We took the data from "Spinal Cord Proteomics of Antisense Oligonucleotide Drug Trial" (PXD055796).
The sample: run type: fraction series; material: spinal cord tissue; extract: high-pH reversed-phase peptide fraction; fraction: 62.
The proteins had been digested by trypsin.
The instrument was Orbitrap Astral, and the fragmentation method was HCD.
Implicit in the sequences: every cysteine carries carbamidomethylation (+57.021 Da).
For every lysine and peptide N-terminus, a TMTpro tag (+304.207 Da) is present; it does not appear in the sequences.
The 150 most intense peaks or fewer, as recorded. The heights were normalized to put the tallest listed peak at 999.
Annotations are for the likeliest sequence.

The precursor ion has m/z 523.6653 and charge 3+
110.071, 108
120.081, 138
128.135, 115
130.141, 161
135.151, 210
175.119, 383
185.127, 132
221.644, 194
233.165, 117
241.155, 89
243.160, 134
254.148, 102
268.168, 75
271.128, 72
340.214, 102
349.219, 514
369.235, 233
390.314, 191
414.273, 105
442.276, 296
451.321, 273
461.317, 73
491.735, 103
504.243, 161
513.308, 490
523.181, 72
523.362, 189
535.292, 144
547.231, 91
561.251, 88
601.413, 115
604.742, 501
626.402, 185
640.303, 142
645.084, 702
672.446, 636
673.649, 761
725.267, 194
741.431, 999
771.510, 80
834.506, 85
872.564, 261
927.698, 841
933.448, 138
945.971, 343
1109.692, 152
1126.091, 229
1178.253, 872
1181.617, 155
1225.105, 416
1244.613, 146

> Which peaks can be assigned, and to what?
imm H = 110.071, reporter = 128.135, reporter = 130.141, reporter = 135.151, y1 = 175.119, b1++ = 221.644, b4-H2O++ = 340.214, b4++ = 349.219, a1 = 414.273, b1 = 442.276, b2 = 513.308, y5 = 601.413, b3 = 626.402, y6 = 672.446, y7 = 771.510, y8 = 872.564, y11-H2O = 1109.692

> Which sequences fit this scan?
#1 HAIATVASLLLR [99%]

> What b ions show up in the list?
b1, b2, b3 and b4.

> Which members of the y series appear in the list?
y1, y5, y6, y7 and y8.